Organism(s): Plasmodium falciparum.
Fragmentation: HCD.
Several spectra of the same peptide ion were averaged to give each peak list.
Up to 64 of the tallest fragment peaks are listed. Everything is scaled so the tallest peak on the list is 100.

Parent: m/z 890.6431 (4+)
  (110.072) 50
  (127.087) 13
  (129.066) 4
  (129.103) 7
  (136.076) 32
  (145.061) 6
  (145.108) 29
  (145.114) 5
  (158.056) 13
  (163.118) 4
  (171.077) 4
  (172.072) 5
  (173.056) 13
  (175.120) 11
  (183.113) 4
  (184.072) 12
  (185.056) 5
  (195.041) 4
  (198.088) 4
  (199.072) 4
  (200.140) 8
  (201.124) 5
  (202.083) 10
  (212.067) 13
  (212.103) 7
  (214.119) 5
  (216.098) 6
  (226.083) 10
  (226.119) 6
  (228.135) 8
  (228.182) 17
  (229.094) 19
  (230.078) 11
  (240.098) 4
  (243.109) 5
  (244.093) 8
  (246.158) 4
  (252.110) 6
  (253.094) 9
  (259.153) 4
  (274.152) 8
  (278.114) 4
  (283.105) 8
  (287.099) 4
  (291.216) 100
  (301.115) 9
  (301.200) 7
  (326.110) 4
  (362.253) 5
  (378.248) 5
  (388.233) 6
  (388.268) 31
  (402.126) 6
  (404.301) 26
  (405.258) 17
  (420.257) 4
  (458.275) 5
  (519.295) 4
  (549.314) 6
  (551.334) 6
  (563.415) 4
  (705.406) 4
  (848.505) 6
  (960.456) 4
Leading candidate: (itraq4)-E(pyro)GNNTSVNHDENSDADSLFNDHDENMQLK(itraq4) - about even
Fragment matches: y1 291.22; y2 404.30; imm H 110.07; tag ion 145.11